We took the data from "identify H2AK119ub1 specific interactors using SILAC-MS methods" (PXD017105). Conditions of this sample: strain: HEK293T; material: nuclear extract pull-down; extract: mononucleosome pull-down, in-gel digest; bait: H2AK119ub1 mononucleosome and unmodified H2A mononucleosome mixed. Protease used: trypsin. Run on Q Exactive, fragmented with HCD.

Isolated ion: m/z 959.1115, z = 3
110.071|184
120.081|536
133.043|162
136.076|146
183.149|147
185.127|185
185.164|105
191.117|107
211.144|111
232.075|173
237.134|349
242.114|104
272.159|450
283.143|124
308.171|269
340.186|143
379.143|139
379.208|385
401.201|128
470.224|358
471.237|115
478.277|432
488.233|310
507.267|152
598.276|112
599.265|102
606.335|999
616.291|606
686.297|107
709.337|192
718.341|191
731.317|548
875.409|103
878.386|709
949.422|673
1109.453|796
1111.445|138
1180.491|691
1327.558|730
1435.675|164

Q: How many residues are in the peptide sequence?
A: Residues: 27.

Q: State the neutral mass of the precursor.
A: Neutral mass = 3 × (m/z − 1.00728) = 2874.313 Da.

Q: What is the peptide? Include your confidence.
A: VHAAVQPGSLDSESGIFAC(+57.02)AFDQSESR(+10.01)
Confidence in the match: 99%

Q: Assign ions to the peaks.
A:
mz,ion
185.13,y1
272.16,y2
401.20,y3
488.23,y4
616.29,y5
731.32,y6
878.39,y7
949.42,y8
1109.45,y9
1180.49,y10
1327.56,y11
237.13,b2
308.17,b3
379.21,b4
478.28,b5
606.34,b6
1435.68,b15
718.34,b15^2
470.22,y4-H2O
598.28,y5-H2O
599.27,y5-NH3
709.34,b15-H2O^2
232.08,internal AC(+57.02)
242.11,internal PGS
379.14,internal FAC(+57.02)
110.07,immonium H
120.08,immonium F
133.04,immonium C(cam)

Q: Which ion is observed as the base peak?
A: The peak at m/z 606.335 comes from b6, that is, the first 6 residues (VHAAVQ), charge 1+.

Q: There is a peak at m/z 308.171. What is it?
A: m/z 308.171 = b3; the first 3 residues (VHA), charge 1+.

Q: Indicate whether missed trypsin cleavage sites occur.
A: No, none.